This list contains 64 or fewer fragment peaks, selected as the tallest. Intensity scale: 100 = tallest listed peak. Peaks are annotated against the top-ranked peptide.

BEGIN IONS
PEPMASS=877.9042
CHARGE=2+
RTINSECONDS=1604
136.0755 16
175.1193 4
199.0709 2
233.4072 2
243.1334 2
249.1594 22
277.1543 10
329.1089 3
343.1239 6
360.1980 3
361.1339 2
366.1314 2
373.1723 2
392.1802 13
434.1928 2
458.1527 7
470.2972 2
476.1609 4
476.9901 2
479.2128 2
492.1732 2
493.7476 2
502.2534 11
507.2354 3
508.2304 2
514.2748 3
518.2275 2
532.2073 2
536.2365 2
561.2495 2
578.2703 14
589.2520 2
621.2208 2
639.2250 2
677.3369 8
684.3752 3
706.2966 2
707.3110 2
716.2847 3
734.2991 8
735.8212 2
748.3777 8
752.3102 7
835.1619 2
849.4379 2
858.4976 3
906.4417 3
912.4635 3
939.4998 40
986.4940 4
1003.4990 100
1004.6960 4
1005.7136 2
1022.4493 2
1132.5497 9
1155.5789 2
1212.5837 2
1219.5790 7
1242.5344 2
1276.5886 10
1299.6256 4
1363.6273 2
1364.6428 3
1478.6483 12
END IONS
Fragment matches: y1 (175.1193); y3 (360.1980); y4 (507.2354); y5 (578.2703); y6 (677.3369); y7 (748.3777); y8 (849.4379); y9 (906.4417); y10 (1003.4990); y10++ (502.2534); y11 (1132.5497); y12 (1219.5790); y13 (1276.5886); y14 (1363.6273); y15 (1478.6483); b2 (277.1543); b3 (392.1802); b4 (479.2128); b5 (536.2365); b7 (752.3102); y5-CH4SO (514.2748); y5-NH3 (561.2495); y7-CH4SO (684.3752); y10-CH4SO (939.4998); y10-NH3++ (493.7476); y12-CH4SO (1155.5789); y14-CH4SO (1299.6256); b5-H2O (518.2275); b7-H2O (734.2991); a2 (249.1594); SGSE internal (361.1339); YDS internal (366.1314); imm. Y (136.0755)
Peptide call: IYDSGSEPGTAVAM(ox)ANR (99%)
Modified residues: oxidation on M14 | Calculated monoisotopic mass: 1753.7941 Da | Share of listed intensity explained: 81% | Cleavages seen: 14 of 16 | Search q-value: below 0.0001 | Protein: Amino acid/amide ABC transporter substrate-binding protein, HAAT family (Pden_3957, A1B929) | Position in protein: 96-112 | Measured neutral mass: 1753.794 Da | Order not fixed by the main ion series: I1-Y2, A15-N16

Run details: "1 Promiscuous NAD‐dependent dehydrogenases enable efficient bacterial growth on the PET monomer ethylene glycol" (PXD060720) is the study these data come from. Species of origin: Paracoccus denitrificans SD1. The sample: material: cells. Digestion of the proteins employed trypsin. The spectra come from Orbitrap Exploris 480, and fragmentation was by HCD.